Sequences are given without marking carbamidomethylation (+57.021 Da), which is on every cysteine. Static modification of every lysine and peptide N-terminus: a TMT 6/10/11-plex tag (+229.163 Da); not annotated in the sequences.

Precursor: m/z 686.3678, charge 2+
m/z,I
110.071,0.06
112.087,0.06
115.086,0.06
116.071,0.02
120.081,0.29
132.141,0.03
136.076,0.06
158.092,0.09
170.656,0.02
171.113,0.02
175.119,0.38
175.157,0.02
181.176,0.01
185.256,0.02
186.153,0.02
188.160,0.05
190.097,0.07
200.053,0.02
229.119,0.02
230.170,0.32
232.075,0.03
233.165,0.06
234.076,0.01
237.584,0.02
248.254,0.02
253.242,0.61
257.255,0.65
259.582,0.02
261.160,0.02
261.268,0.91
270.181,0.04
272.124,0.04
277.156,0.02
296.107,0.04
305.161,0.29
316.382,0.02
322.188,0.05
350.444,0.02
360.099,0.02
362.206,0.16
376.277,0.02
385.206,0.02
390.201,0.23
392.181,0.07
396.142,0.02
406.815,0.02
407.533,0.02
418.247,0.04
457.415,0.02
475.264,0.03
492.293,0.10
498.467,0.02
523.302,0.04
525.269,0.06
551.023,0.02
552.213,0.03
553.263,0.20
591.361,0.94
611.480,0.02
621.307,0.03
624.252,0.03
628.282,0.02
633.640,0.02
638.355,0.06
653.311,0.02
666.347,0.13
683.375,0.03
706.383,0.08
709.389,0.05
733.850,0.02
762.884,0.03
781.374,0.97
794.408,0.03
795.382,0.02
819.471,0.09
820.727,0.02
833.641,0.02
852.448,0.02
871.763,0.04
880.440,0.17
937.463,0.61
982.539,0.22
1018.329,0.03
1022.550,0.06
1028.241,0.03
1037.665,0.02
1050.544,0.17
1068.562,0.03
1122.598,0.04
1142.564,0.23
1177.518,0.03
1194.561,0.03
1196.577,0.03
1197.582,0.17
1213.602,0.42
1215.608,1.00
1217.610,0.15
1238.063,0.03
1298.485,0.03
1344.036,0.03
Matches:
* CYLDVGLFR (confidence 99%)
PTMs: only the fixed ones | Theoretical neutral mass: 1370.7219 Da | Mass error: -0.7 ppm | Residues whose order the peaks leave open: none
Annotated peaks: 175.119 y_1, 322.188 y_2, 492.293 y_4, 591.361 y_5, 706.383 y_6, 819.471 y_7, 982.539 y_8, 390.201 b_1, 553.263 b_2, 666.347 b_3, 781.374 b_4, 880.440 b_5, 937.463 b_6, 1050.544 b_7, 158.092 y_1-NH3, 305.161 y_2-NH3, 418.247 y_3-NH3, 475.264 y_4-NH3, 362.206 a_1, 525.269 a_2, 638.355 a_3, 852.448 a_5, 1022.550 a_7, 171.113 internal GL, 229.119 internal LD, 233.165 internal LF-CO, 261.160 internal LF, 270.181 internal VGL, 272.124 internal DVG, 277.156 internal YL, 385.206 internal LDVG, 392.181 internal YLD, 112.087 immonium R-NH3, 120.081 immonium F, 136.076 immonium Y, 230.170 cleaved tag

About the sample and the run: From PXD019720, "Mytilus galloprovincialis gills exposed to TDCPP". Species: Mytilus galloprovincialis. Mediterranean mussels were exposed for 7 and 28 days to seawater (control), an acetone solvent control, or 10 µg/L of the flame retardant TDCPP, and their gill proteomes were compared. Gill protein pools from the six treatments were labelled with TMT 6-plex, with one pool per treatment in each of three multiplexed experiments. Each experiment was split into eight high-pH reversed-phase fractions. Sample details: run type: fraction series; material: gills; mixed conditions: control, solvent control (acetone) and TDCPP 10 µg/L at 7 and 28 days; extract: high pH reversed-phase peptide fraction; fraction: fraction 6. The enzyme used for digestion was trypsin. Acquisition instrument: LTQ Orbitrap Elite.